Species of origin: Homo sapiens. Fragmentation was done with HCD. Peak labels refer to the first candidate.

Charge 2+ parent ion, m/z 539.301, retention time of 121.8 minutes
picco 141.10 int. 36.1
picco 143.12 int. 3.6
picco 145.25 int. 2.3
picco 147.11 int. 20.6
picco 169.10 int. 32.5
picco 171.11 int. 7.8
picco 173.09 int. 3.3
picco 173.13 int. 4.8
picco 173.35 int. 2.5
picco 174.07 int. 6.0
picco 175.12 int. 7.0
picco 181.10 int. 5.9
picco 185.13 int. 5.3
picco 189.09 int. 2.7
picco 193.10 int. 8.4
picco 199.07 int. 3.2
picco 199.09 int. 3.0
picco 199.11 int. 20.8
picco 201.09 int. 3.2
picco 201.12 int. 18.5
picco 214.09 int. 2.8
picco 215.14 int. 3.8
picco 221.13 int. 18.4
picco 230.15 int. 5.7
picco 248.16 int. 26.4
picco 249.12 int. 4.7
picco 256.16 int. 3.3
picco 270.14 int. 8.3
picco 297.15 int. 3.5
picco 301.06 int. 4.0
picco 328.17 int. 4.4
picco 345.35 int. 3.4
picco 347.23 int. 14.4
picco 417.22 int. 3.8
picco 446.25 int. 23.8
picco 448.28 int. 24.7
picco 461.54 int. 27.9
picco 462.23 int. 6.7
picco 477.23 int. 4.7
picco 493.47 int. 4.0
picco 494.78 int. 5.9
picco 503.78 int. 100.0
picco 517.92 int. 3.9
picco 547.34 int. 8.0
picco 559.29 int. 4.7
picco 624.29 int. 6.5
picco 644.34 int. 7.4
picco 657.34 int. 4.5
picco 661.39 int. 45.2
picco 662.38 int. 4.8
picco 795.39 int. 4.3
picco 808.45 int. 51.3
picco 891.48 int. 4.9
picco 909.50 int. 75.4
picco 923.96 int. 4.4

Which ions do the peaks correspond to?
503.78 → y9^2+
909.50 → y8
808.45 → y7
661.39 → y6
141.10 → a2
169.10 → b2
248.16 → y2
448.28 → y4
446.25 → y8-H2O^2+
199.11 → PT internal
147.11 → y1
201.12 → VT internal
221.13 → TF-CO internal
347.23 → y3
270.14 → b3
547.34 → y5
171.11 → PT-CO internal
462.23 → TFNV internal
494.78 → y9-H2O^2+
181.10 → PT-H2O internal
230.15 → y2-H2O
891.48 → y8-H2O
173.13 → VT-CO internal
249.12 → TF internal
417.22 → b4

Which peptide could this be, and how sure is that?
APTFNVTVTK
Estimated probability: 99%
Other possibilities: none close

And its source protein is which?
Profilin-1 (PFN1, P07737), residues 96 to 105.

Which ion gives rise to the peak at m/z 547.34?
The ion at m/z 547.34 is y5, corresponding to the last 5 residues (VTVTK), charge 1+.

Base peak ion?
m/z 503.78 is labelled y9^2+, which refers to the last 9 residues (PTFNVTVTK), charge 2+.

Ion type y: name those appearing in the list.
y1, y2, y3, y4, y5, y6, y7, y8 and y9.